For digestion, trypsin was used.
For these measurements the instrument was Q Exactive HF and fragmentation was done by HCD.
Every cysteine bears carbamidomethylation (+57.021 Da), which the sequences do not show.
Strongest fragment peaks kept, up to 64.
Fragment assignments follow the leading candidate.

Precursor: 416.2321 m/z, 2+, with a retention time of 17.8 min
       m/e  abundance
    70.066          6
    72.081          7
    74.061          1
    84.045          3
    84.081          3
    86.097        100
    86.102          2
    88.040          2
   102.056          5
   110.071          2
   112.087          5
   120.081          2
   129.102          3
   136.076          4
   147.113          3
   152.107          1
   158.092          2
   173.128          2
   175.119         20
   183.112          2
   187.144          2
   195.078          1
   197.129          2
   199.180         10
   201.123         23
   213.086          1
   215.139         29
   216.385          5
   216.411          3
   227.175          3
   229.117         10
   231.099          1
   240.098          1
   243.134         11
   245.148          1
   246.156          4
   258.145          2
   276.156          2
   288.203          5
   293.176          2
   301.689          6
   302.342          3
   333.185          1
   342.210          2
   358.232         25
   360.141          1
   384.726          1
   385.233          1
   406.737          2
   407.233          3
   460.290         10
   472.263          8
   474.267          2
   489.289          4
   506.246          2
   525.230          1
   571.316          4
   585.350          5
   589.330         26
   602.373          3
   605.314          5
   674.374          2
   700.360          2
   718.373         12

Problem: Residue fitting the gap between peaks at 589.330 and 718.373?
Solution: The spacing of 129.043 matches glutamate (E), whose residue mass is 129.043.

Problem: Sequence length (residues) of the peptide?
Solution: The peptide has 7 residues.

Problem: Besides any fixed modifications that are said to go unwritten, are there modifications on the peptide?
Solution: Modifications to report: none.

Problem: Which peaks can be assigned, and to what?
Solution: 175.12: y1 +R, 246.16: y2 +A, 460.29: y4 +TL, 589.33: y5 +E, 718.37: y6 +E, 243.13: b2 +LE, 158.09: y1-NH3, 342.21: y3-NH3, 571.32: y5-H2O, 700.36: y6-H2O, 215.14: a2, 213.09: int(ET-H2O), 231.10: int(ET), 360.14: int(EET), 74.06: Imm-T, 84.05: Imm-E-H2O, 86.10: Imm-L/I, 102.06: Imm-E, 112.09: Imm-R-NH3

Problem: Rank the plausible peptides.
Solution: LEETLAR - 98%

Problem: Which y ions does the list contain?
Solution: y1, y2, y4, y5 and y6.